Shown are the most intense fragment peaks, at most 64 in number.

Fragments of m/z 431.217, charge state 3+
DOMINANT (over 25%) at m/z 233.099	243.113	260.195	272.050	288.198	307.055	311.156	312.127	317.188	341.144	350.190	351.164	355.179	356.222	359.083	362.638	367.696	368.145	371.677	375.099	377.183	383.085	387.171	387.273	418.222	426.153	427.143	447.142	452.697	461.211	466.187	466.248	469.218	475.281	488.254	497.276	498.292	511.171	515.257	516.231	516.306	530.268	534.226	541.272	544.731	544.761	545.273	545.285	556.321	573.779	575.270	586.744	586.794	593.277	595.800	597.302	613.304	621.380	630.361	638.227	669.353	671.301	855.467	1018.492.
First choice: TTGRNMDEVLR
P(correct): 0.85
Chemical formula: C51H90N18O19S
Calculated monoisotopic mass: 1290.6350 Da
Bond coverage: 6 of 10
Precursor neutral mass: 1290.629 Da
Residues the ladder does not order: G3-N5, M6-D7, L10-R11
Peak labels: 288.198 (y2), 387.273 (y3), 516.306 (y4), 545.273 (y9 2+), 595.800 (y10 2+), 530.268 (b5), 586.794 (y10-H2O 2+)

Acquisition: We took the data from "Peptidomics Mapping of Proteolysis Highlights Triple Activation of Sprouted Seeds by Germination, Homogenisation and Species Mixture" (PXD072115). Acquisition instrument: timsTOF Pro.